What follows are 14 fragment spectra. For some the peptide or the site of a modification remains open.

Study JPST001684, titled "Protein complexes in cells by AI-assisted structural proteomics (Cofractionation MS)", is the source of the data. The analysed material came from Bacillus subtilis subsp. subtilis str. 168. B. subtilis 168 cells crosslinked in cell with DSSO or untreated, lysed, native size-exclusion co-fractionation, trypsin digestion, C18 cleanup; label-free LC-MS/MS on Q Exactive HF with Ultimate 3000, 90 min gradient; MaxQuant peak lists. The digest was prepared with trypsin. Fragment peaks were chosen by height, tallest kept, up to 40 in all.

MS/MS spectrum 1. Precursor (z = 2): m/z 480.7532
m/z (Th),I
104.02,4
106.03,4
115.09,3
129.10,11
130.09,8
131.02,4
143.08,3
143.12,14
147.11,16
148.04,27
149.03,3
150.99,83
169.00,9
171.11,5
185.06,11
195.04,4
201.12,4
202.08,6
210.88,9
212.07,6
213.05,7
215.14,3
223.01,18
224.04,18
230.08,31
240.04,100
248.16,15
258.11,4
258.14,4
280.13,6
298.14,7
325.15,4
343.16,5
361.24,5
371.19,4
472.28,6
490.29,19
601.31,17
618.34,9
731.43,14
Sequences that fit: {"DNLQELTK": "98%"}
Modified residues: none
Formula: C40H69N11O16
Theoretical neutral mass: 959.4924 Da
Measured neutral mass: 959.492 Da
Peak assignments: 147.11 -> y1, 248.16 -> y2, 361.24 -> y3, 490.29 -> y4, 618.34 -> y5, 731.43 -> y6, 230.08 -> b2, 343.16 -> b3, 129.10 -> y1-H2O, 130.09 -> y1-NH3, 472.28 -> y4-H2O, 601.31 -> y5-NH3, 212.07 -> b2-H2O, 213.05 -> b2-NH3, 325.15 -> b3-H2O, 202.08 -> a2, 371.19 -> int LQE

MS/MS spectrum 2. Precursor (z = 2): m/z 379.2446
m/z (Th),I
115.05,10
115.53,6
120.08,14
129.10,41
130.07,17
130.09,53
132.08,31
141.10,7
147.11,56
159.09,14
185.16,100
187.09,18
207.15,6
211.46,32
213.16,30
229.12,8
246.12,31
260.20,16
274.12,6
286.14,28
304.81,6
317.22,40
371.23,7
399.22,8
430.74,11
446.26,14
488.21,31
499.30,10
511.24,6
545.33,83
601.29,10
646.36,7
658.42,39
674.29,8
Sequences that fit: {"VLVEGLK": "98%"}
Modified residues: none
Formula: C35H64N8O10
Theoretical neutral mass: 756.4745 Da
Measured neutral mass: 756.475 Da
Peak assignments: 147.11 -> y1, 260.20 -> y2, 317.22 -> y3, 446.26 -> y4, 545.33 -> y5, 658.42 -> y6, 213.16 -> b2, 129.10 -> y1-H2O, 130.09 -> y1-NH3, 185.16 -> a2, 229.12 -> int VE, 286.14 -> int VEG, 399.22 -> int LVEG

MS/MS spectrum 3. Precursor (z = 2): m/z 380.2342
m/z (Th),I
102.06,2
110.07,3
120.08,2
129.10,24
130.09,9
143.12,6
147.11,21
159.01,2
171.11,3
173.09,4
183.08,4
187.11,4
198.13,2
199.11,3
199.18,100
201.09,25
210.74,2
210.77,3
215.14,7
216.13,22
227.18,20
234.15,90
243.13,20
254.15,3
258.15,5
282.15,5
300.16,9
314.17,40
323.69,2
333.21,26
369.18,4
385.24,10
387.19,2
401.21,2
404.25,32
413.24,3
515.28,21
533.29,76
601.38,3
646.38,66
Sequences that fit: {"ILEAVSK": "95%"}
Modified residues: none
Formula: C34H62N8O11
Theoretical neutral mass: 758.4538 Da
Measured neutral mass: 758.454 Da
Peak assignments: 147.11 -> y1, 234.15 -> y2, 333.21 -> y3, 404.25 -> y4, 533.29 -> y5, 646.38 -> y6, 323.69 -> y6²⁺, 227.18 -> b2, 129.10 -> y1-H2O, 130.09 -> y1-NH3, 216.13 -> y2-H2O, 515.28 -> y5-H2O, 258.15 -> y5-H2O²⁺, 199.18 -> a2, 143.12 -> int AV-CO, 171.11 -> int AV, 173.09 -> int EA-CO, 183.08 -> int EA-H2O, 187.11 -> int VS, 201.09 -> int EA, 215.14 -> int LE-CO, 243.13 -> int LE, 282.15 -> int EAV-H2O, 300.16 -> int EAV, 314.17 -> int LEA, 387.19 -> int EAVS, 413.24 -> int LEAV, 102.06 -> imm(E)

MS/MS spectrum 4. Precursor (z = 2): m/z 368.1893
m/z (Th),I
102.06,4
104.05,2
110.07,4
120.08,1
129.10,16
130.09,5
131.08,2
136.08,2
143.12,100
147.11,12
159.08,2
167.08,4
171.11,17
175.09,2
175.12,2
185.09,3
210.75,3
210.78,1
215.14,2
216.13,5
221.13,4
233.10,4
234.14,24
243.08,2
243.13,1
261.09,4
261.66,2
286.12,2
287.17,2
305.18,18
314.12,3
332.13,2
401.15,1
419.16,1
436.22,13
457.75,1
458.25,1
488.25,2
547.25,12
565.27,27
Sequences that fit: {"GLEMASK": "95%"}
Modified residues: none
Formula: C30H54N8O11S
Theoretical neutral mass: 734.3633 Da
Measured neutral mass: 734.364 Da
Peak assignments: 147.11 -> y1, 234.14 -> y2, 305.18 -> y3, 436.22 -> y4, 565.27 -> y5, 171.11 -> b2, 129.10 -> y1-H2O, 130.09 -> y1-NH3, 216.13 -> y2-H2O, 287.17 -> y3-H2O, 547.25 -> y5-H2O, 143.12 -> a2, 131.08 -> int AS-CO, 159.08 -> int AS, 215.14 -> int LE-CO, 233.10 -> int EM-CO, 243.08 -> int EM-H2O, 243.13 -> int LE, 261.09 -> int EM, 314.12 -> int EMA-H2O, 332.13 -> int EMA, 419.16 -> int EMAS, 102.06 -> imm(E), 104.05 -> imm(M)

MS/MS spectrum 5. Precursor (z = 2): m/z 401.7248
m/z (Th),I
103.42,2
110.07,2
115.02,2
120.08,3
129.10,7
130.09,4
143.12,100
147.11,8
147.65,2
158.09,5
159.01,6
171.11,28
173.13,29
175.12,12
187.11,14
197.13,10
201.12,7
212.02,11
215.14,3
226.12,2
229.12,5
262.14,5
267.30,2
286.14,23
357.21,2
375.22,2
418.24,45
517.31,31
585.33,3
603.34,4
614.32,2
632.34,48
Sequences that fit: {"GLDVGSVR": "75%"}
Measured neutral mass: 801.435 Da
Peak assignments: 175.12 -> y1, 418.24 -> y4, 517.31 -> y5, 632.34 -> y6, 171.11 -> b2, 286.14 -> b3, 158.09 -> y1-NH3, 614.32 -> y6-H2O, 143.12 -> a2, 187.11 -> int SV, 201.12 -> int LD-CO, 229.12 -> int LD

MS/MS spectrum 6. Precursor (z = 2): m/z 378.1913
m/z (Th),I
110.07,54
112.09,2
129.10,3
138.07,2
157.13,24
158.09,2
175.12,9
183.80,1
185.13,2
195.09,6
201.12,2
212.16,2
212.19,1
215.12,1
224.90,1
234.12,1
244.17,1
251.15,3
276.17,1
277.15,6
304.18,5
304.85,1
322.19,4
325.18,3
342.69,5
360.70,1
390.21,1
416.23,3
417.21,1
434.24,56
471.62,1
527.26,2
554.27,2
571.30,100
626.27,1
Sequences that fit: unknown
Measured neutral mass: 754.368 Da

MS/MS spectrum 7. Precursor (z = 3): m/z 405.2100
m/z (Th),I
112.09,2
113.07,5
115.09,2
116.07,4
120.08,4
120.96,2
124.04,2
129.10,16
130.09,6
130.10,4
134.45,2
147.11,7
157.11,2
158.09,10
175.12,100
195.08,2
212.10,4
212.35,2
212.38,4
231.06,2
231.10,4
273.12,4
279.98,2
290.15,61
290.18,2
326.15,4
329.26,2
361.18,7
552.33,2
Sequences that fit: unidentified
Measured neutral mass: 1212.608 Da

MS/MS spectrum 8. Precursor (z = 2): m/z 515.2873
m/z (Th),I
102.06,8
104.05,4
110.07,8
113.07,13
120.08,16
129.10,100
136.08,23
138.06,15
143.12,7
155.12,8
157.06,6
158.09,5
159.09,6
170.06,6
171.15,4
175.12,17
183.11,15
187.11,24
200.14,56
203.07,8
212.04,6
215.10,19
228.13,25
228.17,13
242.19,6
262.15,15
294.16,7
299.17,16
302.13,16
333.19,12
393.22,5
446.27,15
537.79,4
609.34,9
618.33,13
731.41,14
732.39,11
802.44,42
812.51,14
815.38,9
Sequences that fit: {"NLALNIESR": "90%"}
Modified residues: none
Formula: C43H76N14O15
Theoretical neutral mass: 1028.5615 Da
Measured neutral mass: 1028.560 Da
Peak assignments: 175.12 -> y1, 262.15 -> y2, 731.41 -> y6, 802.44 -> y7, 228.13 -> b2, 299.17 -> b3, 158.09 -> y1-NH3, 200.14 -> a2, 102.06 -> imm(E)

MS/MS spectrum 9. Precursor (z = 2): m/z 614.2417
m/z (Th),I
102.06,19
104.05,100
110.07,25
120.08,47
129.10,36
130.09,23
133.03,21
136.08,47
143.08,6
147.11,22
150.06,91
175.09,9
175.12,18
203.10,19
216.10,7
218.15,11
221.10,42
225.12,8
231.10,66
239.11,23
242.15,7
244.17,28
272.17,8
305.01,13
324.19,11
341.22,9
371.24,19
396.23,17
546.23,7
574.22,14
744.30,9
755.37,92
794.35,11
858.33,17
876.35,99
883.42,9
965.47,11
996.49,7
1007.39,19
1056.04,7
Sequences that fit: not identified
Measured neutral mass: 1226.469 Da

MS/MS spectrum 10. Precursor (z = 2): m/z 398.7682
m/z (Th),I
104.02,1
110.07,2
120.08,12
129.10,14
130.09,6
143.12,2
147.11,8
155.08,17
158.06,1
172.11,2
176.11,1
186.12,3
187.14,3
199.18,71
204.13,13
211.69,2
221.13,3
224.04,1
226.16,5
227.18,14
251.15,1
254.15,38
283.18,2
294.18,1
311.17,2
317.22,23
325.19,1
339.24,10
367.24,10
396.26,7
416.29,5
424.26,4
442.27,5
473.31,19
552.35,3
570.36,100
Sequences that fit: {"LLPGVLGK": "98%"}
Modified residues: none
Formula: C38H69N9O9
Theoretical neutral mass: 795.5218 Da
Measured neutral mass: 795.522 Da
Peak assignments: 147.11 -> y1, 204.13 -> y2, 317.22 -> y3, 416.29 -> y4, 473.31 -> y5, 570.36 -> y6, 227.18 -> b2, 129.10 -> y1-H2O, 130.09 -> y1-NH3, 186.12 -> y2-H2O, 199.18 -> a2, 155.08 -> int PG, 254.15 -> int PGV, 367.24 -> int LPGV, 424.26 -> int PGVLG

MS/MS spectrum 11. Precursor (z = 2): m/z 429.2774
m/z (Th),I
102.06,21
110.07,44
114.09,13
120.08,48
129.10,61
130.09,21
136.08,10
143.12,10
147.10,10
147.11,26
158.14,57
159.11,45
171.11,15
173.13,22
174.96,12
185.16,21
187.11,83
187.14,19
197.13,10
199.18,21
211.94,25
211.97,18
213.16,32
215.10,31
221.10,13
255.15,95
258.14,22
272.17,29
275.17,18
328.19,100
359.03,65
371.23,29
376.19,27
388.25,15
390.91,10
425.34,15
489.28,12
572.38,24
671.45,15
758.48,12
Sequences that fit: {"VSVALLQK": "95%"}
Modified residues: none
Formula: C39H72N10O11
Theoretical neutral mass: 856.5382 Da
Measured neutral mass: 856.540 Da
Peak assignments: 147.11 -> y1, 275.17 -> y2, 388.25 -> y3, 572.38 -> y5, 671.45 -> y6, 758.48 -> y7, 187.11 -> b2, 129.10 -> y1-H2O, 130.09 -> y1-NH3, 258.14 -> y2-NH3, 371.23 -> y3-NH3, 159.11 -> a2

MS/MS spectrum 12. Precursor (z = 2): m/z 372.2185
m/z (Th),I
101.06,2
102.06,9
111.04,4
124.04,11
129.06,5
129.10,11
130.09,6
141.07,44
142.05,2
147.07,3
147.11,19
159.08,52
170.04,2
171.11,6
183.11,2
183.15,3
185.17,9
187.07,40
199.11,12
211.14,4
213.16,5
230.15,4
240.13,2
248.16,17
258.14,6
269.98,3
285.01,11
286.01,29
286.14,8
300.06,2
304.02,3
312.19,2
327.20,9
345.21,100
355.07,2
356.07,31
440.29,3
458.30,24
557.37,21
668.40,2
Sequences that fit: {"GEVLPTK": "95%"}
Modified residues: none
Formula: C33H58N8O11
Theoretical neutral mass: 742.4225 Da
Measured neutral mass: 742.422 Da
Peak assignments: 147.11 -> y1, 248.16 -> y2, 345.21 -> y3, 458.30 -> y4, 557.37 -> y5, 187.07 -> b2, 286.14 -> b3, 129.10 -> y1-H2O, 130.09 -> y1-NH3, 230.15 -> y2-H2O, 327.20 -> y3-H2O, 440.29 -> y4-H2O, 668.40 -> y6-H2O, 159.08 -> a2, 258.14 -> a3, 171.11 -> int PT-CO, 183.15 -> int LP-CO, 185.17 -> int VL-CO, 199.11 -> int PT, 211.14 -> int LP, 213.16 -> int VL, 312.19 -> int LPT, 102.06 -> imm(E)

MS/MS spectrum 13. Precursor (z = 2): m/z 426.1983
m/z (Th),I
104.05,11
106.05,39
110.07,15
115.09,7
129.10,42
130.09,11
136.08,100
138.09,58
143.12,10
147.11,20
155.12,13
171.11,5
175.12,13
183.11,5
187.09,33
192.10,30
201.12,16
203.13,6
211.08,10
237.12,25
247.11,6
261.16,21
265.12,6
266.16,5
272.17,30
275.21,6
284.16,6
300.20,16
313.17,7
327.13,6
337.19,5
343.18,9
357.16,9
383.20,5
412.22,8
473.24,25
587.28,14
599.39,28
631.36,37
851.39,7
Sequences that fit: {"YTNPDNK": "60%"}
Measured neutral mass: 850.382 Da
Peak assignments: 147.11 -> y1, 261.16 -> y2, 473.24 -> y4, 237.12 -> y4²⁺, 587.28 -> y5, 265.12 -> b2, 129.10 -> y1-H2O, 130.09 -> y1-NH3, 247.11 -> b2-H2O, 851.39 -> parent, 327.13 -> int NPD, 136.08 -> imm(Y)

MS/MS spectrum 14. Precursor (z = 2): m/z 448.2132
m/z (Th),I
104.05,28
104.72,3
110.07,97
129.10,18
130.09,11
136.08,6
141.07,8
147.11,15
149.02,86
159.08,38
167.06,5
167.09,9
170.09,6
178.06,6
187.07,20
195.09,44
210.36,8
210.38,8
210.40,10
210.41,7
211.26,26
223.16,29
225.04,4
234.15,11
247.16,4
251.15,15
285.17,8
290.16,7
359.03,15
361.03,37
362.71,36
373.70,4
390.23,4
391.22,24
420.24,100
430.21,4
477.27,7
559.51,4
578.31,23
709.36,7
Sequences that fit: {"DAMTSGVSK": "98%"}
Modified residues: none
Formula: C35H62N10O15S
Theoretical neutral mass: 894.4117 Da
Measured neutral mass: 894.412 Da
Peak assignments: 147.11 -> y1, 234.15 -> y2, 390.23 -> y4, 477.27 -> y5, 578.31 -> y6, 709.36 -> y7, 187.07 -> b2, 129.10 -> y1-H2O, 130.09 -> y1-NH3, 159.08 -> a2, 104.05 -> imm(M)